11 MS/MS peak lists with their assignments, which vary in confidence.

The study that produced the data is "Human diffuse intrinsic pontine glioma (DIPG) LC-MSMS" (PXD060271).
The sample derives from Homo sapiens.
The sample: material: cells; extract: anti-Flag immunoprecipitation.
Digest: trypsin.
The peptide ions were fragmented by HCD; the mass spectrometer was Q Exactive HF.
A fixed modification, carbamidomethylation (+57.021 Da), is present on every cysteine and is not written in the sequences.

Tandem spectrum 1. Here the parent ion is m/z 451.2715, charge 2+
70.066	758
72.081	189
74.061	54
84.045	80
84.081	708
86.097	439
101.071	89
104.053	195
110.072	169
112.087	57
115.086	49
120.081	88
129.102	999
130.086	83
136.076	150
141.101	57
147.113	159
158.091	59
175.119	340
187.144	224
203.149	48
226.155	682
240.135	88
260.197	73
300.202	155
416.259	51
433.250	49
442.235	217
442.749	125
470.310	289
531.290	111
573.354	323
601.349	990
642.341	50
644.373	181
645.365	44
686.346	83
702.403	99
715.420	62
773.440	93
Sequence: KAAIEEIK, 90%
Elemental formula: C40H72N10O13; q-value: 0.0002; Taxon: Homo sapiens
Matched peaks: 84.045 -> imm(E-H2O), 84.081 -> imm(K-NH3), 86.097 -> imm(L/I), 129.102 -> y1-H2O, 130.086 -> y1-NH3, 147.113 -> y1, 260.197 -> y2, 642.341 -> b6, 702.403 -> y6, 773.440 -> y7

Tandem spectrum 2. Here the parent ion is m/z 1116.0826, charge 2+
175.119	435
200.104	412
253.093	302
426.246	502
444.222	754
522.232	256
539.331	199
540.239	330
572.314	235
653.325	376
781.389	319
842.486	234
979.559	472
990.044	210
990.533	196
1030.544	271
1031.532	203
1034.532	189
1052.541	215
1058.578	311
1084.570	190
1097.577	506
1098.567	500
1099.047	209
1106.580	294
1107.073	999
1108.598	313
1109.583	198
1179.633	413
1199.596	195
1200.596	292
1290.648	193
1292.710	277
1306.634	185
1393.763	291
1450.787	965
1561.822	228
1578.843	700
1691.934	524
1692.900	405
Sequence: DHSSLLQGTLAEHFGVLPGPR, 99%
Elemental formula: C99H155N29O30; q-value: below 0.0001; Taxon: Homo sapiens
Matched peaks: 175.119 -> y1, 253.093 -> b2, 426.246 -> y4, 522.232 -> b5-H2O, 539.331 -> y5, 540.239 -> b5, 653.325 -> b6, 781.389 -> b7, 842.486 -> y8, 979.559 -> y9, 990.044 -> y19(2+), 1034.532 -> b10-H2O, 1052.541 -> b10, 1058.578 -> y20(2+), 1107.073 -> parent-H2O(2+), 1108.598 -> y10, 1179.633 -> y11, 1292.710 -> y12, 1393.763 -> y13, 1450.787 -> y14, 1561.822 -> y15-NH3, 1578.843 -> y15, 1691.934 -> y16

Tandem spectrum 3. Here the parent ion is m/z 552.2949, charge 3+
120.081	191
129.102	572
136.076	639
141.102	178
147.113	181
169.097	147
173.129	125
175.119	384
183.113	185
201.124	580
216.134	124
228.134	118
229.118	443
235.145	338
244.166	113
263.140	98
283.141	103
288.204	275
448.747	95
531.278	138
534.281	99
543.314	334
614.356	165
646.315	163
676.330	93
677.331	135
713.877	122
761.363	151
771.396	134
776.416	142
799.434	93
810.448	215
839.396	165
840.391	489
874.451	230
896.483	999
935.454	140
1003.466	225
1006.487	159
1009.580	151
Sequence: LDDSSKLPGQAPEGLK, 99%
Elemental formula: C71H119N19O26; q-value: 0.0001; Taxon: Homo sapiens
Matched peaks: 129.102 -> y1-H2O, 147.113 -> y1, 201.124 -> a2, 229.118 -> b2, 283.141 -> int PGQ, 448.747 -> y9(2+), 543.314 -> y5, 614.356 -> y6, 646.315 -> b6, 713.877 -> y14(2+), 771.396 -> y15(2+), 799.434 -> y8, 896.483 -> y9, 1009.580 -> y10

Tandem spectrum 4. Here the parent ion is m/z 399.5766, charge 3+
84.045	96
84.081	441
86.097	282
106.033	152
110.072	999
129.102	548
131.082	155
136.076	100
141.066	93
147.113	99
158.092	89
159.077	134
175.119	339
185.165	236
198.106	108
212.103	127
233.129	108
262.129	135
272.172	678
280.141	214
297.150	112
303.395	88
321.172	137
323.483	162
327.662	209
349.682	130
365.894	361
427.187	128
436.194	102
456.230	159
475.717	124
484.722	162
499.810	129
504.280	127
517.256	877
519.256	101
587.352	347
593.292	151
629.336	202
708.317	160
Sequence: TPIKKPGDGRK, 90%
Elemental formula: C52H93N17O15; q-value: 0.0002; Taxon: Homo sapiens
Matched peaks: 84.081 -> imm(K-NH3), 86.097 -> imm(L/I), 129.102 -> y1-H2O, 147.113 -> y1, 365.894 -> y10(3+), 499.810 -> y9(2+), 629.336 -> y6

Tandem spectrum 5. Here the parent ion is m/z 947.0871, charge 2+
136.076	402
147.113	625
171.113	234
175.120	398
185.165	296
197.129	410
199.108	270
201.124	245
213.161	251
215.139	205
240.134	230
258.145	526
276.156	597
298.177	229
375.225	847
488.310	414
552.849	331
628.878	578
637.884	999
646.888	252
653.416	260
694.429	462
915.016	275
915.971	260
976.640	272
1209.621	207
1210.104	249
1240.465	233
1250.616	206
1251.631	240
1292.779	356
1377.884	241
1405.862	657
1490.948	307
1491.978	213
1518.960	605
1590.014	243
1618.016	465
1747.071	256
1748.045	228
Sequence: VLGVQRPLLQSTIIVEK, 99%
Elemental formula: C86H153N23O24; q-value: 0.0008; Taxon: Homo sapiens
Matched peaks: 147.113 -> y1, 171.113 -> int LG, 185.165 -> a2, 197.129 -> int TI-H2O, 213.161 -> b2, 215.139 -> int TI, 258.145 -> y2-H2O, 276.156 -> y2, 375.225 -> y3, 488.310 -> y4, 552.849 -> b10(2+), 637.884 -> b12-H2O(2+), 646.888 -> b12(2+), 653.416 -> b6, 694.429 -> b13-H2O(2+), 976.640 -> b9, 1292.779 -> b12, 1405.862 -> b13, 1490.948 -> a14, 1518.960 -> b14, 1590.014 -> a15, 1618.016 -> b15, 1747.071 -> b16

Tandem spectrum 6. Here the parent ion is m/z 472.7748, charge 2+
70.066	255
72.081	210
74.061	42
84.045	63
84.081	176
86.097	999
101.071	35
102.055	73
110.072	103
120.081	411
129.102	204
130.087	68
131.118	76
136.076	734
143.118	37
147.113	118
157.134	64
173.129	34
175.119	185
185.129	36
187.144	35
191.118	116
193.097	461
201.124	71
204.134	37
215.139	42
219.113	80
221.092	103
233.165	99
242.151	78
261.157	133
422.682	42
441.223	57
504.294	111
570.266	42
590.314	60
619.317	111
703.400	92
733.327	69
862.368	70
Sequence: LQIGELSGK, 98%
Elemental formula: C41H73N11O14; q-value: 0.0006; Taxon: Homo sapiens
Matched peaks: 84.045 -> imm(E-H2O), 84.081 -> imm(K-NH3), 86.097 -> imm(L/I), 101.071 -> imm(Q), 102.055 -> imm(E), 129.102 -> y1-H2O, 130.087 -> y1-NH3, 147.113 -> y1, 204.134 -> y2, 242.151 -> b2, 590.314 -> y6, 703.400 -> y7

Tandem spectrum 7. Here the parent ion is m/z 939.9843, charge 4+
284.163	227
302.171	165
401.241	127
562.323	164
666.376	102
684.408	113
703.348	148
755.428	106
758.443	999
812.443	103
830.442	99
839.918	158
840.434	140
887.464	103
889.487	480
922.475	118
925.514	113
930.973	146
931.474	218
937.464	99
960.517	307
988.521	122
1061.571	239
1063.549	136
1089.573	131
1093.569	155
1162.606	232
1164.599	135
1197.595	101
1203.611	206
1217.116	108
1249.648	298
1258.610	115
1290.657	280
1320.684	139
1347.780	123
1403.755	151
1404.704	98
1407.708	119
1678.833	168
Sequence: TSLVSTIAGILSTVTTSSSGTNPSSSASTTAMPVTQSVK, 90%
Elemental formula: C156H270N42O62S; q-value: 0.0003; Taxon: Homo sapiens
Matched peaks: 284.163 -> b3-H2O, 302.171 -> b3, 401.241 -> b4, 562.323 -> y5, 755.428 -> b8-H2O, 758.443 -> y7, 812.443 -> b9-H2O, 839.918 -> y17(2+), 889.487 -> y8, 960.517 -> y9, 1061.571 -> y10, 1162.606 -> y11, 1249.648 -> y12, 1320.684 -> y13, 1407.708 -> y14, 1678.833 -> y17

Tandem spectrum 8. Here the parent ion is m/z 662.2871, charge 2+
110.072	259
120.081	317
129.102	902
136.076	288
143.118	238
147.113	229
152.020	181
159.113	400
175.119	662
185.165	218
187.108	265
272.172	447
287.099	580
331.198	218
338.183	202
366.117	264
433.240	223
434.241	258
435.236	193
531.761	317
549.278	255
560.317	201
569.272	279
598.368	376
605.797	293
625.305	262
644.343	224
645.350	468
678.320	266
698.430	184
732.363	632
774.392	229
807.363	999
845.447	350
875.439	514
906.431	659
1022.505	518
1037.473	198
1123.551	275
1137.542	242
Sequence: DGNMVEENPYR, 99%
Elemental formula: C54H82N16O21S; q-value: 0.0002; Taxon: Homo sapiens
Matched peaks: 136.076 -> imm(Y), 175.119 -> y1, 287.099 -> b3, 338.183 -> y2, 435.236 -> y3, 549.278 -> y4, 678.320 -> y5, 807.363 -> y6, 906.431 -> y7, 1037.473 -> y8

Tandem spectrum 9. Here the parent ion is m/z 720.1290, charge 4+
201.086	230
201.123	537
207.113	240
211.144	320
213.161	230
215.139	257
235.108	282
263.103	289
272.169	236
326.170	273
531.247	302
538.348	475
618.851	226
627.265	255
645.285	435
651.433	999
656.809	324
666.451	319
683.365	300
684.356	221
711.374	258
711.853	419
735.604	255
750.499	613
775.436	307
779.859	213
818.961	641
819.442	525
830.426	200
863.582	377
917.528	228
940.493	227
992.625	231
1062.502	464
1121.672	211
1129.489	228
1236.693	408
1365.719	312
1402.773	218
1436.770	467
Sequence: WDTLEPLDTGLSLAEDEELVLHLLR, 99%
Elemental formula: C129H205N31O43; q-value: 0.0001; Taxon: Homo sapiens
Matched peaks: 201.086 -> int AE, 201.123 -> int LS, 211.144 -> int PL, 213.161 -> int LV, 215.139 -> int TL, 326.170 -> int PLD, 538.348 -> y4, 618.851 -> y10(2+), 627.265 -> b5-H2O, 645.285 -> b5, 651.433 -> y5, 683.365 -> y11(2+), 750.499 -> y6, 775.436 -> y13(2+), 818.961 -> y14(2+), 863.582 -> y7, 992.625 -> y8, 1121.672 -> y9, 1236.693 -> y10, 1365.719 -> y11, 1436.770 -> y12

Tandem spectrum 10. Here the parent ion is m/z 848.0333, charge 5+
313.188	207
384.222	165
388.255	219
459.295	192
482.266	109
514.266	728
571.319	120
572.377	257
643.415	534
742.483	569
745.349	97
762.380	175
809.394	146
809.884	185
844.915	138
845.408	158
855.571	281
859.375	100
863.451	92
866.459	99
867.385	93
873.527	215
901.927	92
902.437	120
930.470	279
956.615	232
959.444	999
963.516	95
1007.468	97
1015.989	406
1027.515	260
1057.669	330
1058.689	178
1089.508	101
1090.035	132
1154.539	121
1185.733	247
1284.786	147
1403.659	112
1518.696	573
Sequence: AIQAYGM[Oxidation]KPHDIFEANDLFENGNMTQVQTTLVALAGLAK, 90%
Elemental formula: C187H295N49O59S2; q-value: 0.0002; Taxon: Homo sapiens
Matched peaks: 313.188 -> b3, 384.222 -> b4, 388.255 -> y4, 459.295 -> y5, 572.377 -> y6, 643.415 -> y7, 742.483 -> y8, 809.394 -> b14(2+), 844.915 -> b15(2+), 855.571 -> y9, 901.927 -> b16(2+), 902.437 -> b16(2+) isotope, 956.615 -> y10, 959.444 -> b17(2+), 1007.468 -> b18-NH3(2+), 1015.989 -> b18(2+), 1057.669 -> y11, 1089.508 -> b19(2+), 1185.733 -> y12, 1284.786 -> y13, 1403.659 -> b25-H2O(2+)

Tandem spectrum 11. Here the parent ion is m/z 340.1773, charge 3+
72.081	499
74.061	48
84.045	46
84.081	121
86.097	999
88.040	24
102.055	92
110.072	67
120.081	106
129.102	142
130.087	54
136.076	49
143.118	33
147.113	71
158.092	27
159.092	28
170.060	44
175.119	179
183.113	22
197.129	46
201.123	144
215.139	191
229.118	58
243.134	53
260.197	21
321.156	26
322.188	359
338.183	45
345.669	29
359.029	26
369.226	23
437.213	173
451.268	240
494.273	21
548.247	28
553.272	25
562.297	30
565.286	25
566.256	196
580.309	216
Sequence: LELSHEYK, 70%
Matched peaks: 74.061 -> y1(2+), 84.045 -> imm(E-H2O), 84.081 -> imm(K-NH3), 86.097 -> imm(L/I), 102.055 -> imm(E), 110.072 -> imm(H), 129.102 -> y1-H2O, 130.087 -> y1-NH3, 136.076 -> imm(Y), 147.113 -> y1, 215.139 -> a2, 243.134 -> b2, 338.183 -> int LSH, 562.297 -> b5-H2O, 580.309 -> b5